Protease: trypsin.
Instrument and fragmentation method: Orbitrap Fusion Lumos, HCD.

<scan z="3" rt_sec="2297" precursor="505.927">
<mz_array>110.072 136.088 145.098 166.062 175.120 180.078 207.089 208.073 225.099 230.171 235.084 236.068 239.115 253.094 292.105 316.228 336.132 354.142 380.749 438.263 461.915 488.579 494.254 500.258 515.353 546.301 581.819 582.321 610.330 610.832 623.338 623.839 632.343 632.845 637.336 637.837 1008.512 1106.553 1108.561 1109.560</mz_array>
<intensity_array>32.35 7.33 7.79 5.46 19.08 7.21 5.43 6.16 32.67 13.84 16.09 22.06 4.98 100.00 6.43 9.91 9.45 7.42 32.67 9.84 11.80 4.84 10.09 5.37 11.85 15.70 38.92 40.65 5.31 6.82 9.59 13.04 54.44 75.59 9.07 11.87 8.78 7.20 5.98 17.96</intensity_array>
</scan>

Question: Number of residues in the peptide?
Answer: The peptide is 11 residues long.

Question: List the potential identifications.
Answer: DHTASEDEVK(tmt)R
Confidence in the match: 0.99
Lower-ranked matches: n/a

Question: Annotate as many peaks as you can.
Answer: [(253.094, "b2"), (632.845, "y9^2+i"), (632.343, "y9^2"), (582.321, "y8^2+i"), (581.819, "y8^2"), (225.099, "a2"), (380.749, "y4^2"), (110.072, "imm H"), (175.120, "y1"), (235.084, "b2-H2O"), (546.301, "y7^2"), (230.171, "cleaved tag"), (623.839, "y9-H2O^2+i"), (515.353, "y2-NH3"), (316.228, "y3^2"), (438.263, "y5^2"), (623.338, "y9-H2O^2"), (336.132, "b3-H2O"), (354.142, "b3"), (239.115, "int(HT)")]

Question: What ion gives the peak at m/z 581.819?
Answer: Peak m/z 581.819 -> y8^2: the last 8 residues (ASEDEVKR), charge 2+.